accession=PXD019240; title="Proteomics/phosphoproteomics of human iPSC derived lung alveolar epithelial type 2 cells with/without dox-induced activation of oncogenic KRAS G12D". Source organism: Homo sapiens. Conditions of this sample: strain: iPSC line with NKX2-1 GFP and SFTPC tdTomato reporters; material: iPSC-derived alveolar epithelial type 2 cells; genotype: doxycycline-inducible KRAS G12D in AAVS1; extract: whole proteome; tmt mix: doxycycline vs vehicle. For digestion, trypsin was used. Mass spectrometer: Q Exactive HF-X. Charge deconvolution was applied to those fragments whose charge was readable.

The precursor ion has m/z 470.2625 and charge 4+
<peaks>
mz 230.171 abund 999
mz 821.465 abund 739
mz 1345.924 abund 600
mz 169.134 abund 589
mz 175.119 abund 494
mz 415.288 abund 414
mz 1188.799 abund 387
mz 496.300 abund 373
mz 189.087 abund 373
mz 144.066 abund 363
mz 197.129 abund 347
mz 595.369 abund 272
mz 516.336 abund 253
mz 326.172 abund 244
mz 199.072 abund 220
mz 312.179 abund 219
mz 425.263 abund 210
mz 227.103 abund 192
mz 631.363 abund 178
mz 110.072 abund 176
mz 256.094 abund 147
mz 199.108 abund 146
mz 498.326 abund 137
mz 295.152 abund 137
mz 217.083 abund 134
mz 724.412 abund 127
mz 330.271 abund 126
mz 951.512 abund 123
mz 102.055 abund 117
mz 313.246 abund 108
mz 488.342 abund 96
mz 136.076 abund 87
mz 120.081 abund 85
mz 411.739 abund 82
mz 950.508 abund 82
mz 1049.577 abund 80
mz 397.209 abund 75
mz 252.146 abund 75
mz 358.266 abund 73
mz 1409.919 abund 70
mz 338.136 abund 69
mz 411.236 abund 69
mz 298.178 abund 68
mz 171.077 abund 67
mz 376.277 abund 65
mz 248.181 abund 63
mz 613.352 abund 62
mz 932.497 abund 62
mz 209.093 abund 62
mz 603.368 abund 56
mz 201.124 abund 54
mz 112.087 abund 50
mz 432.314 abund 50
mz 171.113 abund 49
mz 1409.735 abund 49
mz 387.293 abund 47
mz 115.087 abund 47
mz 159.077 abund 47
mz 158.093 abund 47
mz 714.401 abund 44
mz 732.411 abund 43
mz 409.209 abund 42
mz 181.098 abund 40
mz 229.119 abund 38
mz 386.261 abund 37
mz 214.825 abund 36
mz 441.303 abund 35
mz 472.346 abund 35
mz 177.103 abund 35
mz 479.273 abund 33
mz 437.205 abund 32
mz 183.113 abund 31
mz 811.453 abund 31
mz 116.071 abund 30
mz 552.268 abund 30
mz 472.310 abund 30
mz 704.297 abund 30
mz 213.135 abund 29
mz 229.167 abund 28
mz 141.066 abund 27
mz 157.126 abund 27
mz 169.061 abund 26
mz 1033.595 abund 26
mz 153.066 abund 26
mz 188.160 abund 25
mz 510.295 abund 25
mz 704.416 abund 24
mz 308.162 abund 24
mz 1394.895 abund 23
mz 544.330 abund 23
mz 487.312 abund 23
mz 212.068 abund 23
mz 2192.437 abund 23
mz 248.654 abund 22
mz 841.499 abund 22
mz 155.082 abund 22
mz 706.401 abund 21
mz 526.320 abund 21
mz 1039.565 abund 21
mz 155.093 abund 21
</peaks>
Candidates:
- DTGK[TMT6plex]TPVEPEVAIHR, 0.99
Mods: a TMT 6/10/11-plex tag on K4
Formula: C79[13C]4H137N22[15N]O26
Error: -0.0 ppm
Share of listed intensity explained: 55%
Cleavages seen: 12 of 14
Source protein: Small ribosomal subunit protein uS10 (RPS20, P60866)
Organism: Homo sapiens
Measured neutral mass: 1877.021 Da
Order taken from the database: D1-T2, G3-K4
Assignments: 102.055 = E immonium, 110.072 = H immonium, 112.087 = R-NH3 immonium, 158.093 = y1-NH3+, 175.119 = y1+, 189.087 = a2+, 199.072 = b2-H2O+, 213.135 = y3++, 217.083 = b2+, 230.171 = tag ion, 248.654 = y4++, 256.094 = b3-H2O+, 295.152 = y2-NH3+, 298.178 = int. TPV, 308.162 = int. PVE-H2O, 312.179 = y2+, 326.172 = int. PVE, 397.209 = int. PEVA, 411.236 = y7++, 425.263 = y3+, 479.273 = y4-NH3+, 496.300 = y4+, 498.326 = int. TGK[TMT6plex]-H2O, 510.295 = int. PEVAI, 516.336 = int. TGK[TMT6plex], 552.268 = int. PVEPE, 595.369 = y5+, 603.368 = a4+, 613.352 = b4-H2O+, 631.363 = b4+, 704.416 = a5+, 706.401 = y6-H2O+, 714.401 = b5-H2O+, 724.412 = y6+, 732.411 = b5+, 811.453 = b6-H2O+, 821.465 = y7+, 932.497 = y8-H2O+, 950.508 = y8+, 1039.565 = b8-H2O+, 1049.577 = y9+